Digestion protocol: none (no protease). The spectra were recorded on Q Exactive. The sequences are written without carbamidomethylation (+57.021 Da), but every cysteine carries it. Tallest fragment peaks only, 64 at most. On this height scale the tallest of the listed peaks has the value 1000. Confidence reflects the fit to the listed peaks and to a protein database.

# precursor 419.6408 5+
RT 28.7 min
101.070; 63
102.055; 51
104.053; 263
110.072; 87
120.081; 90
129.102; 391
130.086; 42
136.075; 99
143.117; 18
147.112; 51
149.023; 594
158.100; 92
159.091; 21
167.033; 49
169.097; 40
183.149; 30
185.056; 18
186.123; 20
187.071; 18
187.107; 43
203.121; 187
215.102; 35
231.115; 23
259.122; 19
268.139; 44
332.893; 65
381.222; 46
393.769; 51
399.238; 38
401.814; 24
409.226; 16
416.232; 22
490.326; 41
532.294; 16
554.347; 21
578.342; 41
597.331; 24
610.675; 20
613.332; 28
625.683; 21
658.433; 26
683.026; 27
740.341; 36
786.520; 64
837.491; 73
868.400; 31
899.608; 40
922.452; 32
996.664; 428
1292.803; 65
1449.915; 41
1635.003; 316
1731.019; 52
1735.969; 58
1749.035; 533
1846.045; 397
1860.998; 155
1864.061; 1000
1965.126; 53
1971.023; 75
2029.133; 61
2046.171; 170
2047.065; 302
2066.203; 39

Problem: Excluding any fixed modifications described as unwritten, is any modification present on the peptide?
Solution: No, none to report.

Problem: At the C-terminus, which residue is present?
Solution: Lysine, i.e. K.

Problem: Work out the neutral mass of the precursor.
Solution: 2093.168 Da, from (m/z − 1.00728) × 5.

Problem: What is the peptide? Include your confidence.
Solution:
#1 MVDNWRPAQPLKNRKIK (secure)

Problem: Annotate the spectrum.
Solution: y15 1864.061, y14 1749.035, y8 996.664, y15-H2O 1846.045, y1-H2O 129.102, y13 1635.003, immonium M 104.053, a2 203.121, y11 1292.803, y8+++ 332.893, y6 786.520, immonium Q 101.070, y6++ 393.769, y1 147.112, int VD-CO 187.107, y1-NH3 130.086, y8-NH3++ 490.326, int PA 169.097, y7 899.608, int VD 215.102, y5 658.433, b2 231.115, parent-NH3^5 416.232, immonium W 159.091, y9-NH3++ 554.347

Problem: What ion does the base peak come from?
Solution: The annotation at m/z 1864.061 is y15, which stands for the last 15 residues (DNWRPAQPLKNRKIK), charge 1+.

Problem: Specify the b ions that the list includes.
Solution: b2.